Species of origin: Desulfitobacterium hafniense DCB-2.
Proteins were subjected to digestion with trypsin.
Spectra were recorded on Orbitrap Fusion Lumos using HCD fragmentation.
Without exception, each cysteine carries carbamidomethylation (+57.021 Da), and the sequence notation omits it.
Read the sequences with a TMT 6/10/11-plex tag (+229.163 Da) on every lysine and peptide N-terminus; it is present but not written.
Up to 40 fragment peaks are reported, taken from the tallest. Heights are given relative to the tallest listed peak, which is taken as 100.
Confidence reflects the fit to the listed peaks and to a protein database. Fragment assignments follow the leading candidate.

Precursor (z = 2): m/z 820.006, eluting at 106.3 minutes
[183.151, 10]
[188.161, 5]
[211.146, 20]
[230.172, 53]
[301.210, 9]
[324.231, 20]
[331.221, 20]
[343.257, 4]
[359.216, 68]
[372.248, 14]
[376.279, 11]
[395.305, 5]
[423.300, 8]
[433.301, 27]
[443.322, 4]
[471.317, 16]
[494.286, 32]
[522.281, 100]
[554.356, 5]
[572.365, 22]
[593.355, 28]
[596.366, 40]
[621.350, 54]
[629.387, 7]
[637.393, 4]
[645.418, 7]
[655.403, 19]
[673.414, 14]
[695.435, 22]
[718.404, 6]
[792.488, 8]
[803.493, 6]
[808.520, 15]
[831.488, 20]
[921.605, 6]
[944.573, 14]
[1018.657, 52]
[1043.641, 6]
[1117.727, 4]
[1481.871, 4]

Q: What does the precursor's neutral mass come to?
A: That works out to 1637.997 Da: (m/z − 1.00728) × 2.

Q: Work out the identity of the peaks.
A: 376.279 [y(1) +K] | 433.301 [y(2) +G] | 596.366 [y(3) +Y] | 695.435 [y(4) +V] | 808.520 [y(5) +L] | 921.605 [y(6) +L] | 1018.657 [y(7) +P] | 1117.727 [y(8) +V] | 359.216 [b(1) +E] | 522.281 [b(2) +Y] | 621.350 [b(3) +V] | 718.404 [b(4) +P] | 831.488 [b(5) +L] | 944.573 [b(6) +L] | 1043.641 [b(7) +V] | 331.221 [a(1)] | 494.286 [a(2)] | 593.355 [a(3)] | 803.493 [a(5)] | 183.151 [PL-CO internal] | 211.146 [PL internal] | 324.231 [PLL internal] | 423.300 [VPLL internal] | 230.172 [cleaved tag]

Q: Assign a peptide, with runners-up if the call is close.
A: EYVPLLVYGK
Match confidence: almost certain

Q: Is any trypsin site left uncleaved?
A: There are none.